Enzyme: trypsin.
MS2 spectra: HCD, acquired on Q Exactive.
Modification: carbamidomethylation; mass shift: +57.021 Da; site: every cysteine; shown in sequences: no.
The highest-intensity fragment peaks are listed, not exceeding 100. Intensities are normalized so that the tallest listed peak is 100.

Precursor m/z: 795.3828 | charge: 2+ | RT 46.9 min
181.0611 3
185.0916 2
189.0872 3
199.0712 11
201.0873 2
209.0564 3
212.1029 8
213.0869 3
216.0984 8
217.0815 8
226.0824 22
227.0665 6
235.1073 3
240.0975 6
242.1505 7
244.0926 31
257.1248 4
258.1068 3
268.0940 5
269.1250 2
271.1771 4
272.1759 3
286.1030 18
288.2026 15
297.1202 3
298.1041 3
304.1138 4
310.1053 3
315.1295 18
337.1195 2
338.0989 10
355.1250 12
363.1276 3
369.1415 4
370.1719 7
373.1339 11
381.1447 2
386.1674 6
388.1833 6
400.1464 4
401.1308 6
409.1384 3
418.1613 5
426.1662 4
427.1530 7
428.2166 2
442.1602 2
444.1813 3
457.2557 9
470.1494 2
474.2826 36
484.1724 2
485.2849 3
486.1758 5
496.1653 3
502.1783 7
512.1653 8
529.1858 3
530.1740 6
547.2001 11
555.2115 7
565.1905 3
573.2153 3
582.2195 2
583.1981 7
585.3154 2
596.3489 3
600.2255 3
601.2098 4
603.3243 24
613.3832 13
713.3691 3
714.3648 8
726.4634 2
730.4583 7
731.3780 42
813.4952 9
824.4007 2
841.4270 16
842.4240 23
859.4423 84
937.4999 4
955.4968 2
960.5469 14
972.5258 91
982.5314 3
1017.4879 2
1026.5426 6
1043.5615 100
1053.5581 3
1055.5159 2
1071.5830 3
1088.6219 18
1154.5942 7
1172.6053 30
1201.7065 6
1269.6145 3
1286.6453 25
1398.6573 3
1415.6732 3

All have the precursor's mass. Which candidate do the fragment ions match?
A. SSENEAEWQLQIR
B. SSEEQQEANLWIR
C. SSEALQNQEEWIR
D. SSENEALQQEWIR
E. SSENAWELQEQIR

D, which is SSENEALQQEWIR. Match counts for b and y ions: 9 for A, 5 for B, 6 for C, 12 for D and 6 for E.

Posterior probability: 99%
Peak assignments:
ion	m/z
y2	288.2026
y3	474.2826
y4	603.3243
y5	731.3780
y6	859.4423
y7	972.5258
y8	1043.5615
y9	1172.6053
y10	1286.6453
b3	304.1138
b4	418.1613
b5	547.2001
y2-NH3	271.1771
y3-NH3	457.2557
y4-H2O	585.3154
y5-H2O	713.3691
y6-H2O	841.4270
y7-NH3	955.4968
y8-NH3	1026.5426
y9-H2O	1154.5942
y10-NH3	1269.6145
y11-NH3	1398.6573
b3-H2O	286.1030
b4-H2O	400.1464
b4-NH3	401.1308
b5-H2O	529.1858
b5-NH3	530.1740
b6-H2O	600.2255
b6-NH3	601.2098
internal-SE-CO	189.0872
internal-SE-H2O	199.0712
internal-EA	201.0873
internal-EN-CO	216.0984
internal-SE	217.0815
internal-EN-H2O	226.0824
internal-QE-H2O	240.0975
internal-LQ	242.1505
internal-EN	244.0926
internal-QQ	257.1248
internal-QE	258.1068
internal-NEA-H2O	297.1202
internal-NEA	315.1295
internal-ENE-H2O	355.1250
internal-ENE	373.1339
internal-QQE	386.1674
internal-NEAL	428.2166